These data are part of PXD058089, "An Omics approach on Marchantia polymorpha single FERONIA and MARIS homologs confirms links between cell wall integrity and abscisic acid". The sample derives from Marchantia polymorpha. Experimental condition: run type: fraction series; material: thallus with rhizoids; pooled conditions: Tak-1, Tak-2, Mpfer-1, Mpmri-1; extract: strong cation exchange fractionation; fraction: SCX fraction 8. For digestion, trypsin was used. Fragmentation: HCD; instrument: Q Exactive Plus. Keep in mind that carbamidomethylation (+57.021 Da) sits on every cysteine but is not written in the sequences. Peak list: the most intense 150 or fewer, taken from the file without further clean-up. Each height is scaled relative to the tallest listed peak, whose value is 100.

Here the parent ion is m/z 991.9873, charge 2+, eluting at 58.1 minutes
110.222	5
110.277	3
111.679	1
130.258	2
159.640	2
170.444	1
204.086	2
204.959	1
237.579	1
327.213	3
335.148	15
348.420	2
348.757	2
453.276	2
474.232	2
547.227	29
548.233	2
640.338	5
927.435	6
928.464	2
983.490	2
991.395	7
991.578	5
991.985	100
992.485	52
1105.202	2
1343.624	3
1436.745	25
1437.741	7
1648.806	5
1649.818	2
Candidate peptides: {"IGRPTDNGQIGIVDPDCR": "60%"}
Neutral mass: 1981.960 Da
Peak labels:
b3 327.213
y2 335.148
y4 547.227
y4 isotope 548.233
b6 640.338
prec^2 991.985
prec^2 isotope 992.485
y12 1343.624
b14 1436.745
b14 isotope 1437.741